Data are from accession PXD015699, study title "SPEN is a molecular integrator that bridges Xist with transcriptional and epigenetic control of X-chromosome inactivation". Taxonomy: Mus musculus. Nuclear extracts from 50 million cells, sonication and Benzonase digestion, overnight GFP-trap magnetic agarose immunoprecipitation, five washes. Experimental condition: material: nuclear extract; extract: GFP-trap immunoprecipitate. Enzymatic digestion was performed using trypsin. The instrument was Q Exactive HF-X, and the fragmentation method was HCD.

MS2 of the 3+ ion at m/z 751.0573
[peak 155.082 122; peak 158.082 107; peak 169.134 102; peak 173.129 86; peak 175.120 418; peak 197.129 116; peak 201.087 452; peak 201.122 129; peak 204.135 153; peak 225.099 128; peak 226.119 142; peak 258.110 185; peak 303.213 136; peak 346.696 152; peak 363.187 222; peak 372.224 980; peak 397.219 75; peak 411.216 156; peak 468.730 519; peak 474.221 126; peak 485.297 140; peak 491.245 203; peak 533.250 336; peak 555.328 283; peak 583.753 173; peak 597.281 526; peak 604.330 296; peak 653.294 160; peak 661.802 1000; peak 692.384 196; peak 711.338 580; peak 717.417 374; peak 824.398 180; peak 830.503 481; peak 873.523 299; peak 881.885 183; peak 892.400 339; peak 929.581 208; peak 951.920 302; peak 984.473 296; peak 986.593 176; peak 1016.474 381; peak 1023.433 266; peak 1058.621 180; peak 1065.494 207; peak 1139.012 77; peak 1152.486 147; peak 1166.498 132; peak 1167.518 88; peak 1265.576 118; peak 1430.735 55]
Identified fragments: 258.11 internal EQ; 346.70 b6++; 363.19 y3; 411.22 b7++; 468.73 b8++; 474.22 y4-NH3; 491.25 y4; 533.25 b9++; 555.33 b5; 597.28 b10++; 604.33 y5; 653.29 b11-NH3++; 661.80 b11++; 692.38 b6; 711.34 b12++; 717.42 y6; 830.50 y7; 1058.62 y9; 1065.49 b9; 1430.74 y12
Rank 1: RLGVEHEDEQEVILIQTDK (secure)
Modified residues: none
Formula: C96H159N27O35
Calculated monoisotopic mass: 2250.1492 Da
Precursor error: +0.4 ppm
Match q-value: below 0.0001
From protein: CWF19-like protein 2 (Cwf19l2, Q8BG79)
Taxon: Mus musculus
Order not fixed by the main ion series: R1-E5, T17-K19